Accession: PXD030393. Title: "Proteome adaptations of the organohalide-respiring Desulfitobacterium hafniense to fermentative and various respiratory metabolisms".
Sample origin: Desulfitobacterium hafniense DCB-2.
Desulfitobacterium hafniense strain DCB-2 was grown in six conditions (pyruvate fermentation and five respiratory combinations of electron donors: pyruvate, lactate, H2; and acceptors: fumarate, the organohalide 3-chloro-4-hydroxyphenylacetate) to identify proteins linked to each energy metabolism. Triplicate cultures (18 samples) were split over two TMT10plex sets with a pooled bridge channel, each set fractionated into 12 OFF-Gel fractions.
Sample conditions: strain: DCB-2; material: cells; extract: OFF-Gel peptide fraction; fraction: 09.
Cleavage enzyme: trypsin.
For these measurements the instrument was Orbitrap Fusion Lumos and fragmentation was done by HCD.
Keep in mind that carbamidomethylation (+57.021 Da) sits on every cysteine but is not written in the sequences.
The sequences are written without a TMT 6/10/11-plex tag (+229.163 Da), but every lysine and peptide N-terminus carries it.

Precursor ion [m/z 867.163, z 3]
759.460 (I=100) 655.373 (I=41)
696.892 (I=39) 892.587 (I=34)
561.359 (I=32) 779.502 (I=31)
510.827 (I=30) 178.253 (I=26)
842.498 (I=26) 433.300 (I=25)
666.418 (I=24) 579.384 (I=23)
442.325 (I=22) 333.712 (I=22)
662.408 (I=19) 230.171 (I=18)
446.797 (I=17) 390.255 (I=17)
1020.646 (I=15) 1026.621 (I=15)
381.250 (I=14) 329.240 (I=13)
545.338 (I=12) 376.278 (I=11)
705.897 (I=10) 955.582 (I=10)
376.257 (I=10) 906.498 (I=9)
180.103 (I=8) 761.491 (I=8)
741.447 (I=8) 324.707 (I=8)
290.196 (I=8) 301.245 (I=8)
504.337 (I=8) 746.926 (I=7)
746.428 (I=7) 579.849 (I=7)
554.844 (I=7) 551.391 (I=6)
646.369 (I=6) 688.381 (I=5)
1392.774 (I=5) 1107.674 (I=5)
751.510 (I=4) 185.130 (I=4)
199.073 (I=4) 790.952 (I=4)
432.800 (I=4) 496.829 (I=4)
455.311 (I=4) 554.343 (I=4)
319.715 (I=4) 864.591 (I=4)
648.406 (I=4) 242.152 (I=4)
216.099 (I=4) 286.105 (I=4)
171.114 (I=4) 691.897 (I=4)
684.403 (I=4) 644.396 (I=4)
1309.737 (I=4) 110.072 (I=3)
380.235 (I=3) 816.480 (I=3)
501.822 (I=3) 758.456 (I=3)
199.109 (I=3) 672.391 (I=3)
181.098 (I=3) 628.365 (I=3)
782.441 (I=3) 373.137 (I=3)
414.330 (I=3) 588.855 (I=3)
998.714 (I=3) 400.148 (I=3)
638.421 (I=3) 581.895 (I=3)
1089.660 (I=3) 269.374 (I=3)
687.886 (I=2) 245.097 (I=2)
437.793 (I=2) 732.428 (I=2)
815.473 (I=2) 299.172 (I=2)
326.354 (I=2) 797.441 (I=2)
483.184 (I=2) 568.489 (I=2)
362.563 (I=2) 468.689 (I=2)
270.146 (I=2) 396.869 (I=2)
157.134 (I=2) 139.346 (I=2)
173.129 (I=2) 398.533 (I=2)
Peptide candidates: {"VIHSLLQSSDTVAIM(ox)PTGAGK": "secure"}
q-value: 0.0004
Protein match: DNA helicase RecQ (Dhaf_2928, B8FYM8)
Observed mass: 2598.467 Da
Assigned peaks: 110.072 imm(H) | 157.134 int AI-CO | 171.114 int VA | 181.098 int PT-H2O | 185.130 int AI | 199.109 int PT | 216.099 int QS | 230.171 whole tag | 242.152 int LQ | 245.097 int M(ox)P | 290.196 b3 2+ | 301.245 a1 | 324.707 b4-H2O 2+ | 329.240 b1 | 333.712 b4 2+ | 376.278 y1 | 380.235 y6 2+ | 381.250 b5-H2O 2+ | 390.255 b5 2+ | 414.330 a2 | 433.300 y2 | 437.793 b6-H2O 2+ | 442.325 b2 | 446.797 b6 2+ | 501.822 b7-H2O 2+ | 504.337 y3 | 510.827 b7 2+ | 545.338 b8-H2O 2+ | 551.391 a3 | 554.343 b8 2+ | 561.359 y4 | 579.384 b3 | 588.855 b9-H2O 2+ | 638.421 a4 | 644.396 y5-H2O | 646.369 b10-H2O 2+ | 648.406 b4-H2O | 655.373 b10 2+ | 662.408 y5 | 666.418 b4 | 696.892 b11-H2O 2+ | 705.897 b11 2+ | 741.447 y6-H2O | 746.428 b12-H2O 2+ | 746.926 b12-H2O 2+ iso1 | 751.510 a5 | 759.460 y6 | 761.491 b5-H2O | 779.502 b5 | 782.441 b13-NH3 2+ | 790.952 b13 2+ | 842.498 y7-CH4SO | 864.591 a6 | 892.587 b6 | 906.498 y7 | 955.582 y8-CH4SO | 1020.646 b7 | 1026.621 y9-CH4SO | 1089.660 b8-H2O | 1107.674 b8 | 1309.737 b10 | 1392.774 b11-H2O